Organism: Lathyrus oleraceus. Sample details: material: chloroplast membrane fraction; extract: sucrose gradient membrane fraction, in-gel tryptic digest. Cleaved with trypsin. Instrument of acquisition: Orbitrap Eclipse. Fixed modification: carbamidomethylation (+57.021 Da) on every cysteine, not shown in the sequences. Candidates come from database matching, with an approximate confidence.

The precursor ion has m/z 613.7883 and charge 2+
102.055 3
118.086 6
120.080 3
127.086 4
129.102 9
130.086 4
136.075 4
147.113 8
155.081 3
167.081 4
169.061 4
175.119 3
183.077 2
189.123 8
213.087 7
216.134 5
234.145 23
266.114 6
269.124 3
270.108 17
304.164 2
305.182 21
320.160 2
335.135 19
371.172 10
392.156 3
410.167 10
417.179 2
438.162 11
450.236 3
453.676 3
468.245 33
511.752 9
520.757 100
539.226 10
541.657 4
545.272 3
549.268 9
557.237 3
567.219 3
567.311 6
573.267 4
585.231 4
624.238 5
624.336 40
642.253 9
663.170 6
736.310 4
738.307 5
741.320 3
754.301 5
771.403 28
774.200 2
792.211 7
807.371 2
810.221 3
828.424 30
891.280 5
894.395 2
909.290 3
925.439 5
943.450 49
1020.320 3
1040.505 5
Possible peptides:
  EGPN(deam)GFGVYASK - 99%
Modified residues: deamidation on N4 | Elemental formula: C55H79N13O19 | Calculated mass: 1225.5615 Da | Mass error: +0.4 ppm | Explained intensity: 77% | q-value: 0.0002 | Observed mass: 1225.562 Da
Annotated peaks: y1 147.113, y2 234.145, y3 305.182, y4 468.245, y5 567.311, y6 624.336, y7 771.403, y8 828.424, y9 943.450, y10 1040.505, y10^2 520.757, y11^2 549.268, y1-H2O 129.102, y1-NH3 130.086, y2-H2O 216.134, y4-H2O 450.236, y9-H2O 925.439, y10-H2O^2 511.752, b2-H2O 169.061, b3-H2O 266.114, b5-H2O 438.162, b6-H2O 585.231, b7-H2O 642.253, b8-H2O 741.320, a1 102.055, int(GP-CO) 127.086, int(GP) 155.081, int(PN(deam)) 213.087, int(GPN(deam)) 270.108, int(FGV) 304.164, int(GVY) 320.160, int(PN(deam)GF) 417.179, int(PN(deam)GFGV) 573.267, imm F 120.080, imm Y 136.075